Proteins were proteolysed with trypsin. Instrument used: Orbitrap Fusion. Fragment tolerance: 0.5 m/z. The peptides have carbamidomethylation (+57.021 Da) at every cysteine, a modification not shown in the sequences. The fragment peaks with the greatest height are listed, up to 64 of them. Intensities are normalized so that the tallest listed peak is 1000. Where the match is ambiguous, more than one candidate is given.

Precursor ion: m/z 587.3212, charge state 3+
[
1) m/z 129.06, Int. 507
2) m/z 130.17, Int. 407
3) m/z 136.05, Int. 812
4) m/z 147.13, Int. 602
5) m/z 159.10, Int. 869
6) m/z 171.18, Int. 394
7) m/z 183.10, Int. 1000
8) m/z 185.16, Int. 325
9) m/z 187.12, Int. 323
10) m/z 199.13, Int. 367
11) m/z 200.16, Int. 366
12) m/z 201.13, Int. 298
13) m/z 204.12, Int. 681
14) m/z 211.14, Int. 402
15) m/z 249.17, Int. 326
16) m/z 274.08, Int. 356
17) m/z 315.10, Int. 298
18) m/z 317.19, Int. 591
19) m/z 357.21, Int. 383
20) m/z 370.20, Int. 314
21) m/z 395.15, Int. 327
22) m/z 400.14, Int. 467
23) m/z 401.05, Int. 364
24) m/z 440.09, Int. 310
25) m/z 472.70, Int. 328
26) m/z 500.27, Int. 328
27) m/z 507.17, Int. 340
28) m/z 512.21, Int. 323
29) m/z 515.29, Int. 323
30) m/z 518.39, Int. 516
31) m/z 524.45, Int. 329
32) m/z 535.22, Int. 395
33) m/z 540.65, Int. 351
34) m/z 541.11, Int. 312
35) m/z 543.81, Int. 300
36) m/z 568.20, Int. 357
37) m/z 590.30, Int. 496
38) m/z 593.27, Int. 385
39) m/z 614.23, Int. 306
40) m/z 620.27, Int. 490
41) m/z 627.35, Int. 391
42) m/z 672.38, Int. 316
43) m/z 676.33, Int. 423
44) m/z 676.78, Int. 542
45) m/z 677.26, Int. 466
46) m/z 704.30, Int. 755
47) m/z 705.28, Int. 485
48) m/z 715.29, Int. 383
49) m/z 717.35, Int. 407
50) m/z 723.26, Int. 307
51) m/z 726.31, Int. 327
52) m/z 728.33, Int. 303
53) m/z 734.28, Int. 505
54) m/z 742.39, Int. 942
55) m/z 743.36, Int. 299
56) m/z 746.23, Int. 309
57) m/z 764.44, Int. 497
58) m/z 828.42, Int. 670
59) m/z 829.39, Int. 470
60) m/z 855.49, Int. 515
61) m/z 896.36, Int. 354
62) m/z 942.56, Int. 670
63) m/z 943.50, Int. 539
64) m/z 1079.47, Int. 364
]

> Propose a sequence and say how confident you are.
- PIVVHGGGPEINSWLGK (almost certain)

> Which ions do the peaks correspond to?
{"183.10": "a2", "159.10": "imm. W", "704.30": "y6", "204.12": "y2", "147.13": "y1", "317.19": "y3", "676.78": "y13++", "129.06": "y1-H2O", "590.30": "y5", "717.35": "b8", "211.14": "b2", "472.70": "b10++", "726.31": "y14++"}

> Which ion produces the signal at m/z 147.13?
The ion observed at m/z 147.13 is y1. It represents the last residue (K), charge 1+.

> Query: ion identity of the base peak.
Ion: a2. m/z: 183.10. Corresponds to the first 2 residues (PI), charge 1+, minus CO.